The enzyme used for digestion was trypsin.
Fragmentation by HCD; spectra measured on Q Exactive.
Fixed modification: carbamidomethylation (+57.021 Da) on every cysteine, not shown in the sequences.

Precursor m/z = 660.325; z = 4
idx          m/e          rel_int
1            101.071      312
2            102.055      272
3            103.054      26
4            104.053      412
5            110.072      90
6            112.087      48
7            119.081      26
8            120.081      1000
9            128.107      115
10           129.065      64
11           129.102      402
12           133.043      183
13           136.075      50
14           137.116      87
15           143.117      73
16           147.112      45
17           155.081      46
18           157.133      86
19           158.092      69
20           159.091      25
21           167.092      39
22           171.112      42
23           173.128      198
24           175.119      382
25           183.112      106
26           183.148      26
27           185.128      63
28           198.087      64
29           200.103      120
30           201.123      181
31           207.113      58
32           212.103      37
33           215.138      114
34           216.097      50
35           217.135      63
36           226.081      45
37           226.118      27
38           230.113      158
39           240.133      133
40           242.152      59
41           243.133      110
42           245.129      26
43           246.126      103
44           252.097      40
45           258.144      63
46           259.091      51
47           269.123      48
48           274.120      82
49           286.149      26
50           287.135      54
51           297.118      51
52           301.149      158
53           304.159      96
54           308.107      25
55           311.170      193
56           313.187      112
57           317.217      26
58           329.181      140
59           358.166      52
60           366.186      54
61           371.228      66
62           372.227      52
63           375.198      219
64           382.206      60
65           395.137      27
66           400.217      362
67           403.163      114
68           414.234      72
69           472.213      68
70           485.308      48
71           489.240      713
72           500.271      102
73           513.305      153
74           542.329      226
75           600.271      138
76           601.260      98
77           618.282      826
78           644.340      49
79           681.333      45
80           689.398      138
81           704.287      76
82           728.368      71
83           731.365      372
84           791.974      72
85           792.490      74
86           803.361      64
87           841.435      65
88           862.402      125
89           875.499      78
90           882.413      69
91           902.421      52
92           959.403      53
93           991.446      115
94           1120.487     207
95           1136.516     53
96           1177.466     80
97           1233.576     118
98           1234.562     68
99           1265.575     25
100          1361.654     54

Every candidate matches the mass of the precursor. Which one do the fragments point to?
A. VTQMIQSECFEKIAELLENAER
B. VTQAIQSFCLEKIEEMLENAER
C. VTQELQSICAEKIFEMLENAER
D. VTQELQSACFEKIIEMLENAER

Answer: B (VTQAIQSFCLEKIEEMLENAER). Matched b and y ion counts: 10 for A, 18 for B, 12 for C and 12 for D.

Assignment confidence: 99%
Assignments: 101.071 imm Q | 102.055 imm E | 104.053 imm M | 112.087 imm R-17 | 120.081 imm F | 133.043 imm C(cam) | 157.133 internal AI-28 | 158.092 y1-17 | 173.128 a2 | 175.119 y1 | 183.112 b2-18 | 185.128 internal AI | 198.087 internal QS-18 | 200.103 internal QA | 201.123 b2 | 212.103 internal TQ-18 | 215.138 internal LE-28 | 216.097 internal QS | 217.135 internal ML-28 | 230.113 internal TQ | 240.133 internal EK-18 | 243.133 internal LE | 245.129 internal ML | 246.126 internal CL-28 | 258.144 internal EK | 259.091 internal EE | 274.120 internal CL | 286.149 y2-18 | 287.135 y2-17 | 301.149 internal TQA | 304.159 y2 | 308.107 internal FC | 311.170 b3-18 | 313.187 internal QAI | 329.181 b3 | 358.166 y3-17 | 366.186 y6^2 | 371.228 internal LEK | 375.198 y3 | 382.206 b4-18 | 395.137 internal SFC | 400.217 b4 | 403.163 internal CLE | 414.234 internal TQAI | 472.213 y4-17 | 485.308 a5 | 489.240 y4 | 500.271 internal EKIE | 513.305 b5 | 600.271 y5-18 | 601.260 y5-17 | 618.282 y5 | 681.333 y11^2 | 731.365 y6 | 862.402 y7 | 882.413 y14^2 | 991.446 y8 | 1120.487 y9 | 1233.576 y10 | 1361.654 y11